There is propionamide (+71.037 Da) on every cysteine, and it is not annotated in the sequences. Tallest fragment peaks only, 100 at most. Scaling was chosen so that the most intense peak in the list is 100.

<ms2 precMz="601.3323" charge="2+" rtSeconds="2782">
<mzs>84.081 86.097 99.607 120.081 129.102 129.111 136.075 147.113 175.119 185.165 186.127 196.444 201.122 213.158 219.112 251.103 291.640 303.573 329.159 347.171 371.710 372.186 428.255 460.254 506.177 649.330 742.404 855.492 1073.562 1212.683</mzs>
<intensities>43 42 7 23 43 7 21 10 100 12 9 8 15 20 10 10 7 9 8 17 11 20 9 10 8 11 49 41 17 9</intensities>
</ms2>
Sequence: KW(+31.99)LPELVER 90%
PTMs: dioxidation on W2 | Calculated monoisotopic mass: 1200.6503 Da | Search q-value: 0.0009 | Protein match: Methylmalonate-semialdehyde/malonate-semialdehyde dehydrogenase [acylating], mitochondrial (ALDH6A1, Q07536) | Organism: Bos taurus
Annotated peaks: 175.119 -> y1; 742.404 -> y6; 84.081 -> imm K-NH3; 86.097 -> imm L/I; 855.492 -> y7; 213.158 -> int. LV; 347.171 -> b2; 1073.562 -> y8; 185.165 -> int. LV-CO; 371.710 -> y6^2; 460.254 -> b3; 428.255 -> y7^2; 329.159 -> b2-H2O

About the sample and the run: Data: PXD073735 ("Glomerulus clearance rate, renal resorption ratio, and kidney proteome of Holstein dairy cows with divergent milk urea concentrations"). The sample originates from Bos taurus. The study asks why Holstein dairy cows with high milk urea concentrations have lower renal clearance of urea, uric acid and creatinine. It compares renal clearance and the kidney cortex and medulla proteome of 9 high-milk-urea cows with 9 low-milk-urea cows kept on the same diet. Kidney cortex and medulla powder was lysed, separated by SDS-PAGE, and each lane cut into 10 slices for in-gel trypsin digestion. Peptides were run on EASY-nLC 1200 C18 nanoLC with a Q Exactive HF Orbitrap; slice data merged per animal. Sample details: strain: German Holstein; material: kidney cortex and medulla; medium: total mixed ration, 15% crude protein. Cleaved with trypsin. The data come from Q Exactive HF.